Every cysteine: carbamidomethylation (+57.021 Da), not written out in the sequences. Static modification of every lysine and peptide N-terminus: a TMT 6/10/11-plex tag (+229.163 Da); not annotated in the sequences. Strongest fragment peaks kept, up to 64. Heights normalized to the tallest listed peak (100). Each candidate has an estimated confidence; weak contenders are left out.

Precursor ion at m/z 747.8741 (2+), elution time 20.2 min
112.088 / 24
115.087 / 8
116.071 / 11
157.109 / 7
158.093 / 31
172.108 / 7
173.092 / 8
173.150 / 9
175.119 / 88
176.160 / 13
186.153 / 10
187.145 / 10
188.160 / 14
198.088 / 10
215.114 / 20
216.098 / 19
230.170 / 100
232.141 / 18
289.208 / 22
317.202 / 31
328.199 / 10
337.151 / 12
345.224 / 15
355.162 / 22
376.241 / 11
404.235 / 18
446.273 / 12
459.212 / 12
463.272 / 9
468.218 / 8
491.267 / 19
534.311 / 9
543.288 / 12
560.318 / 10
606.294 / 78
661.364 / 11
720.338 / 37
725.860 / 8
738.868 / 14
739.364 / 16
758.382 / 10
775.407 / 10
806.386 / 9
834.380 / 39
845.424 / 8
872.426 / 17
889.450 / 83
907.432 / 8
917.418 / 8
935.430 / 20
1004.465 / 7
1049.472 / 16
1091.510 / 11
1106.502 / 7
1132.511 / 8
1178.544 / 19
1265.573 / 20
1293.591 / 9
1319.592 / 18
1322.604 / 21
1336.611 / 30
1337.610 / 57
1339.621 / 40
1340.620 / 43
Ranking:
1. SSSDNNTNTLGR: 99%
Modifications: only the fixed ones | Molecular formula: C55[13C]4H100N19[15N]O25 | Calculated mass: 1493.7273 Da | Mass error: +4.2 ppm | Cleavages seen: 11 of 11 | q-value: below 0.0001 | Species: Mus musculus | Neutral mass: 1493.734 Da
Fragment ions:
112.088 / 24 Imm-R-NH3
115.087 / 8 ?
116.071 / 11 ?
157.109 / 7 y1-H2O
158.093 / 31 y1-NH3
172.108 / 7 ?
173.092 / 8 ?
173.150 / 9 ?
175.119 / 88 y1
176.160 / 13 ?
186.153 / 10 ?
187.145 / 10 ?
188.160 / 14 ?
198.088 / 10 internal-NT-H2O
215.114 / 20 y2-NH3
216.098 / 19 internal-NT
230.170 / 100 cleaved tag
232.141 / 18 y2
289.208 / 22 a1
317.202 / 31 b1
328.199 / 10 y3-NH3
337.151 / 12 ?
345.224 / 15 y3
355.162 / 22 ?
376.241 / 11 a2
404.235 / 18 b2
446.273 / 12 y4
459.212 / 12 ?
463.272 / 9 a3
468.218 / 8 ?
491.267 / 19 b3
534.311 / 9 ?
543.288 / 12 y5-NH3
560.318 / 10 y5
606.294 / 78 b4
661.364 / 11 y6
720.338 / 37 b5
725.860 / 8 ?
738.868 / 14 prec-H2O++
739.364 / 16 prec-NH3++
758.382 / 10 y7-NH3
775.407 / 10 y7
806.386 / 9 a6
834.380 / 39 b6
845.424 / 8 ?
872.426 / 17 y8-NH3
889.450 / 83 y8
907.432 / 8 a7
917.418 / 8 b7-H2O
935.430 / 20 b7
1004.465 / 7 ?
1049.472 / 16 b8
1091.510 / 11 y10
1106.502 / 7 ?
1132.511 / 8 b9-H2O
1178.544 / 19 y11
1265.573 / 20 ?
1293.591 / 9 ?
1319.592 / 18 ?
1322.604 / 21 ?
1336.611 / 30 ?
1337.610 / 57 ?
1339.621 / 40 ?
1340.620 / 43 ?

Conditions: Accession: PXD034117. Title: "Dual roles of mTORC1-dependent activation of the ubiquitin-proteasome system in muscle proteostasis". Source organism: Mus musculus. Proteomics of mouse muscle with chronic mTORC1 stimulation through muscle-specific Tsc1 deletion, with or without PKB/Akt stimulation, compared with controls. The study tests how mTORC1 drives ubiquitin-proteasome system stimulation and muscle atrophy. Recorded for this sample: material: skeletal muscle. Digestion enzyme: trypsin. These spectra were measured on Q Exactive HF.